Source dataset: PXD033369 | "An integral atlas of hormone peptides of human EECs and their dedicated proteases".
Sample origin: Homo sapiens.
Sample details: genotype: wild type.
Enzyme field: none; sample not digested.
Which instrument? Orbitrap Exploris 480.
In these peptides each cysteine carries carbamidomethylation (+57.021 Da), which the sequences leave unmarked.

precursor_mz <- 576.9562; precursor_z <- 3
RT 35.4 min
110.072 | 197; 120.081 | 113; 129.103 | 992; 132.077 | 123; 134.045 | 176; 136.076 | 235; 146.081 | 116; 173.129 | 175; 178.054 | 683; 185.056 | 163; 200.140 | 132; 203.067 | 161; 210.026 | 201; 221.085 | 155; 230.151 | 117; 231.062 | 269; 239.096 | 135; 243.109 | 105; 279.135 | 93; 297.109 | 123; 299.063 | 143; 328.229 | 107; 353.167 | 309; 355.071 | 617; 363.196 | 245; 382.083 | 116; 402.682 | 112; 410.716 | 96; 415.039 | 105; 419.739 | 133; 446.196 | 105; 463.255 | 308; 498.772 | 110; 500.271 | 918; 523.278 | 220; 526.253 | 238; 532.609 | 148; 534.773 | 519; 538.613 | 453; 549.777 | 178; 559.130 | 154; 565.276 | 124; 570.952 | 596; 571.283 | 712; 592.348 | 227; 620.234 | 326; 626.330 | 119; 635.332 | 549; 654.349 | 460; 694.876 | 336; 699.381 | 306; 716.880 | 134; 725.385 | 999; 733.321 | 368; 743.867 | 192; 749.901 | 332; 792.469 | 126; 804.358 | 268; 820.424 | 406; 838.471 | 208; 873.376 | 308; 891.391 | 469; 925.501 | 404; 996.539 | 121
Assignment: DDTKCLASIAKKTYD
Confidence: near certain, 99%
Runners-up: none in contention
Chemical formula: C73H121N19O27S
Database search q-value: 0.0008
Source protein: Serotransferrin (TF, Q29443)
Protein positions: 659-673
Precursor neutral mass: 1727.847 Da
Residues whose order the peaks leave open: K12-T13
Annotated peaks: 134.045: y1 +D; 297.109: y2 +Y; 526.253: y4 +KT; 654.349: y5 +K; 725.385: y6 +A; 363.196: y6^2; 838.471: y7 +I; 419.739: y7^2; 925.501: y8 +S; 463.255: y8^2; 996.539: y9 +A; 498.772: y9^2; 635.332: y11^2 +CL; 699.381: y12^2 +K; 749.901: y13^2 +T; 500.271: y13^3; 538.613: y14^3 +D; 231.062: b2 +DD; 620.234: b5 +TKC; 733.321: b6 +L; 804.358: b7 +A; 402.682: b7^2; 891.391: b8 +S; 446.196: b8^2; 716.880: b13^2; 626.330: y11-H2O^2; 873.376: b8-H2O; 203.067: a2; 570.952: parent-H2O^3; 571.283: parent-NH3^3; 200.140: int. AK; 230.151: int. TK; 136.076: imm Y